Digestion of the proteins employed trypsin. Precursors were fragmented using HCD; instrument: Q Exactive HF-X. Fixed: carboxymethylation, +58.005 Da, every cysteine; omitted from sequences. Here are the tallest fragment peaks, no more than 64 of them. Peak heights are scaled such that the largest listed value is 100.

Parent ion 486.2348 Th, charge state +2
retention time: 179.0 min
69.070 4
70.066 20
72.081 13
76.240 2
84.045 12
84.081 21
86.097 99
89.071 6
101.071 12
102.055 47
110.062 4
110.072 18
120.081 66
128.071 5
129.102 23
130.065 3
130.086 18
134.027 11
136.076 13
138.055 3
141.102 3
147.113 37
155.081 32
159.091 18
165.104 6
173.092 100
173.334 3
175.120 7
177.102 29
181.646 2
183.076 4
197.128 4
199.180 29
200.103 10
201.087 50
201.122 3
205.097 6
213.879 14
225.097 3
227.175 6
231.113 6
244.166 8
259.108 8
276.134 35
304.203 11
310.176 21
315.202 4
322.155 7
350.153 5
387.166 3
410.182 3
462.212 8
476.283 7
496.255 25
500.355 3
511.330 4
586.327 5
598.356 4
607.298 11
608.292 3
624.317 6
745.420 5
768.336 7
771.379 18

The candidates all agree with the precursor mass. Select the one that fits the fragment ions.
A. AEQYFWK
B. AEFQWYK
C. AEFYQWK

Choice B, AEFQWYK. Series b and y, matched ions: 3 for A, 6 for B and 4 for C.

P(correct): 98%
Assigned peaks: 173.09 -> a2, 120.08 -> immonium F, 201.09 -> b2, 102.06 -> immonium E, 147.11 -> y1, 496.26 -> y3, 129.10 -> y1-H2O, 84.08 -> immonium K-NH3, 310.18 -> y2, 159.09 -> immonium W, 771.38 -> y5, 130.09 -> y1-NH3, 136.08 -> immonium Y, 84.05 -> immonium E-H2O, 101.07 -> immonium Q, 462.21 -> internal-FQW, 624.32 -> y4, 183.08 -> b2-H2O